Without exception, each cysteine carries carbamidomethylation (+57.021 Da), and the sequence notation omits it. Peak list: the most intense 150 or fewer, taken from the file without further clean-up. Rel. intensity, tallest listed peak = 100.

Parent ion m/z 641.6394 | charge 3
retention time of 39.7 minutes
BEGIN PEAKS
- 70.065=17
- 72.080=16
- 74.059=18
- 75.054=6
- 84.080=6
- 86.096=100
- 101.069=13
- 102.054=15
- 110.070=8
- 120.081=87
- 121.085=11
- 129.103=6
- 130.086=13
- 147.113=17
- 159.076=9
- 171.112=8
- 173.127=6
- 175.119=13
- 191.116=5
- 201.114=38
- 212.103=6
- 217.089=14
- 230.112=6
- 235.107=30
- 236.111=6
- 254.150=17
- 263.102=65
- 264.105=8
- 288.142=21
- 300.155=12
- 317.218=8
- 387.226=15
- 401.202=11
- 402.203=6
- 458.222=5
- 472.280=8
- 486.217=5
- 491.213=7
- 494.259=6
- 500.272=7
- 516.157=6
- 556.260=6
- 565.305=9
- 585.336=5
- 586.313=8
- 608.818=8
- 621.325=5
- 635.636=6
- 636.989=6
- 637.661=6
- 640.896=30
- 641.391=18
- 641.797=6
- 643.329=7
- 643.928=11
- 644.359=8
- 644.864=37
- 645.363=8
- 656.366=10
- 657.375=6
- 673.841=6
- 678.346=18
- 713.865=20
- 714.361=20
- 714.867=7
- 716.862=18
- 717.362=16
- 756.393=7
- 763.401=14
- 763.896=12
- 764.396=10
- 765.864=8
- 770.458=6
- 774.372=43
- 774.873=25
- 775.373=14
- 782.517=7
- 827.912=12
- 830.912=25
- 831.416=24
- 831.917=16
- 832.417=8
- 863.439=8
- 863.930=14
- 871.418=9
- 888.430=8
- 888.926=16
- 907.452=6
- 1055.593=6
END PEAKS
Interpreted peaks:
- 147.113: y1
- 74.059: y1^2
- 317.218: y3
- 565.305: y10^2
- 608.818: y11^2
- 716.862: y13^2
- 774.372: y14^2
- 830.912: y15^2
- 888.430: y16^2
- 263.102: b2
- 491.213: b4
- 129.103: y1-H2O
- 130.086: y1-NH3
- 765.864: y14-NH3^2
- 235.107: a2
- 635.636: prec-H2O^3
- 171.112: int(GI)
- 72.080: imm V
- 84.080: imm K-NH3
- 86.096: imm L/I
- 101.069: imm Q
- 102.054: imm E
- 110.070: imm H
- 120.081: imm F
- 121.085: imm F+i
- 236.111: a2+i
- 264.105: b2+i
- 717.362: y13^2+i
- 774.873: y14^2+i
- 775.373: y14^2+2i
- 831.416: y15^2+i
- 831.917: y15^2+2i
- 832.417: y15^2+3i
- 888.926: y16^2+i
Best candidate: FDLDSESDVQHYGIGLK
Chance of being right: 99%
Modifications: none | Formula: C85H127N21O30 | Theoretical neutral mass: 1921.9058 Da | Precursor mass error: -4.9 ppm | Bonds covered: 8 of 16 | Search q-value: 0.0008 | From protein: Electron transfer flavoprotein-ubiquinone oxidoreductase (HU747_00095, A0ABR6V0J1) | Residues: 208-224 | Taxon: Pseudomonas taiwanensis | Observed mass: 1921.896 Da | Order not shown by the fragments: S5-E6, D8-I14, G15-L16

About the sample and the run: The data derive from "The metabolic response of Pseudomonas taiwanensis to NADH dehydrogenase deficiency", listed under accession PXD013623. Biological source: Pseudomonas taiwanensis. Sample conditions: strain: VLB120; material: cells. Enzymatic digestion was performed using trypsin. The instrument in this experiment was 6550 iFunnel Q-TOF LC/MS.